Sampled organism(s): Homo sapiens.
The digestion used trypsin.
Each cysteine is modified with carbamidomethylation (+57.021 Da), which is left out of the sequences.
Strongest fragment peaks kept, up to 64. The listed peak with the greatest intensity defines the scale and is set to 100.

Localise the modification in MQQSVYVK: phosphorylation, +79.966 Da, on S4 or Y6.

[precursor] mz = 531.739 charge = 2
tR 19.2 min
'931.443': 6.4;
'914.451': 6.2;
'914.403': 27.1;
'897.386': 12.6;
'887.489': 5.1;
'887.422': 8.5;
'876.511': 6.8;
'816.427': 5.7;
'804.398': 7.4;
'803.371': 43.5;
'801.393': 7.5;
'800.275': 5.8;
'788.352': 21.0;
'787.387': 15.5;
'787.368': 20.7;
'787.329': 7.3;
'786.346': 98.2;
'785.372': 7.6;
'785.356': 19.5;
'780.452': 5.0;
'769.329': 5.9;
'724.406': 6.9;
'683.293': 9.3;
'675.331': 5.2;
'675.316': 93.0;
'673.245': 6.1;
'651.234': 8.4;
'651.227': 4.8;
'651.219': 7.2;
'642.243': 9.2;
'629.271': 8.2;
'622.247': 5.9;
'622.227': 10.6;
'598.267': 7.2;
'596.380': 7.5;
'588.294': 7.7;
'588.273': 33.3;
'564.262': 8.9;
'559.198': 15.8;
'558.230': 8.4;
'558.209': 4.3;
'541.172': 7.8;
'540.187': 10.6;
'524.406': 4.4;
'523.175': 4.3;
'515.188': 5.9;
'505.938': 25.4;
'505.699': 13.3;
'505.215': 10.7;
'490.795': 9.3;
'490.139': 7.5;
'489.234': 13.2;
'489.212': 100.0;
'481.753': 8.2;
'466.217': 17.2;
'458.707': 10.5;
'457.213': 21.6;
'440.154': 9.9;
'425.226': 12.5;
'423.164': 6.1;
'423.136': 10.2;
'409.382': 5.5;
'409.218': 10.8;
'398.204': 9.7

The modified residue is Y6: MQQSVY(ph)VK. Placement on Y6 fits y3 at 489.212 and y4 at 588.273; placement on S4 does not.

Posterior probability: 0.99
Ion assignments:
489.212: y3
786.346: y6-NH3
675.316: y5
803.371: y6
588.273: y4
914.403: y7-NH3
457.213: y7-H2O++
785.356: y6-H2O
466.217: y7++
931.443: y7
800.275: b6-NH3